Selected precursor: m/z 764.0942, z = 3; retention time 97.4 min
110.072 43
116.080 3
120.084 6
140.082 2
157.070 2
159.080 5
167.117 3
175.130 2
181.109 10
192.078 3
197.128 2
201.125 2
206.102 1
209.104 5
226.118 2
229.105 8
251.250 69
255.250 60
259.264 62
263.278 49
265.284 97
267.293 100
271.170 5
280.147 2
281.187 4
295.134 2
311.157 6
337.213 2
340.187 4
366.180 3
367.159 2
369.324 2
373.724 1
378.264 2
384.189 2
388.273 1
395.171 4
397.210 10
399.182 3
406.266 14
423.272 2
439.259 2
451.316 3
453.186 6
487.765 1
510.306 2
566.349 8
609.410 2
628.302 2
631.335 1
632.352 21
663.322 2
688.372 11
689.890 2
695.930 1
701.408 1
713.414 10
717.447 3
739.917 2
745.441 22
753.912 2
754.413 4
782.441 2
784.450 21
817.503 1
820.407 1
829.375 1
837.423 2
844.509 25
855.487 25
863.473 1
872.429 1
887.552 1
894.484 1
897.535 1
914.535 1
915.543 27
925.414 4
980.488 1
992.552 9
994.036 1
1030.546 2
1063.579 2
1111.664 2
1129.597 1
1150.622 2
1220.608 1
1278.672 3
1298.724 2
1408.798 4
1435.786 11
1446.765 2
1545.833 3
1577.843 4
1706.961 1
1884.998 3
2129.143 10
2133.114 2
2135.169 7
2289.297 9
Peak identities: y1+ +K[TMTpro] at 451.32, y2+ +D at 566.35, y3+ +F at 713.41, y4+ +A at 784.45, y5+ +A at 855.49, y6+ +H at 992.55, y7+ +A at 1063.58, y8+ +S at 1150.62, y9+ +Q at 1278.67, y10++ +P at 688.37, y11+ +A at 1446.77, y12+ +V at 1545.83, y14++ +EI at 894.48, y15+ +P at 1885.00, b1+ +[TMTpro]-T at 406.27, b3+ +PE at 632.35, b4+ +I at 745.44, b5+ +V at 844.51, b6+ +A at 915.54, b10+ at 1298.72, b11+ +H at 1435.79, b12++ +A at 753.91, b13+ +A at 1577.84, y6-H2O++ at 487.77, y9-NH3++ at 631.34, b6-H2O+ at 897.54, a1+ at 378.26, a4+ at 717.45, a6+ at 887.55, int. PEI at 340.19, int. APQS at 384.19, Imm-H at 110.07
Rank 1: [TMTpro]-TPEIVAPQSAHAAFDK[TMTpro], 99%
PTMs: a TMTpro tag on the N-terminus and a TMTpro tag on K16
Chemical formula: C91[13C]14H166N22[15N]4O30
Precursor error: -0.3 ppm
Explained intensity: 32%
Bonds covered: 15 of 15
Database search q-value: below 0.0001
Species: Cricetulus griseus
Precursor neutral mass: 2289.261 Da
Residues whose order the peaks leave open: none

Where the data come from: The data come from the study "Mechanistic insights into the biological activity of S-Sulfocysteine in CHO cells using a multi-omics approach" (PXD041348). Organism: Cricetulus griseus. Recorded for this sample: run type: fraction series; strain: CHO-K1 GS; material: cells; extract: tryptic peptides, high pH reversed-phase fraction; fraction: fraction 3. The proteins underwent trypsin digestion. Instrument | timsTOF Pro.